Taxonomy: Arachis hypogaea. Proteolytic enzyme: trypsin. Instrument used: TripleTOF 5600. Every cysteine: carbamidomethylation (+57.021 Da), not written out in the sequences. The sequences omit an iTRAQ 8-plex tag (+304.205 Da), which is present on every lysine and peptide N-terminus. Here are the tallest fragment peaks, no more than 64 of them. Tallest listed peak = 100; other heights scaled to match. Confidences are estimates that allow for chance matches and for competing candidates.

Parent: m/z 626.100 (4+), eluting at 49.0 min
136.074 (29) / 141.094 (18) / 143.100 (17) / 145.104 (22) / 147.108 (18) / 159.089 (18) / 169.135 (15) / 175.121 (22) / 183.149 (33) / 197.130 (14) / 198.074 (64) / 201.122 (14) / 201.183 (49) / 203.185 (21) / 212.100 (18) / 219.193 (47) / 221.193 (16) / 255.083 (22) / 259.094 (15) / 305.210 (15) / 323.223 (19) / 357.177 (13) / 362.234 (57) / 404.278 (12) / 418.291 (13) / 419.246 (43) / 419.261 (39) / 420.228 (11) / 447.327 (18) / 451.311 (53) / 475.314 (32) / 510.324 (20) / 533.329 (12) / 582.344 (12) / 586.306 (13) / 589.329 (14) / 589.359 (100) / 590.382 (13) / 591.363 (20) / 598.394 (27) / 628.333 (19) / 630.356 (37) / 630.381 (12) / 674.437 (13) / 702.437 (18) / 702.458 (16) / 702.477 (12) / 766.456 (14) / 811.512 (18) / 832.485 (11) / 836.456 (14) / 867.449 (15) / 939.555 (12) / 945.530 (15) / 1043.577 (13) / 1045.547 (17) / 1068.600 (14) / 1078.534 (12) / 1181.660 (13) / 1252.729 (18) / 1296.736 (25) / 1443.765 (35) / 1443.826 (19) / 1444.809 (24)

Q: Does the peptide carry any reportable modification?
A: No, none to report.

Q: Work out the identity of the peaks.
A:
y1: 175.12
y4: 811.51
y5: 939.56
y6: 1068.60
y8: 1296.74
y9: 1443.77
b1: 362.23
b2: 475.31
b3: 589.36
b4: 702.44
b6: 945.53
y2-NH3: 590.38
y7-H2O²⁺: 582.34
a2: 447.33
int. NLE: 357.18
intact tag: 305.21

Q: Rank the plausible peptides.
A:
- GLNLENLFDIEQGFKR (99%)

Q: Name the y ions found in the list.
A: y1, y4, y5, y6, y8 and y9.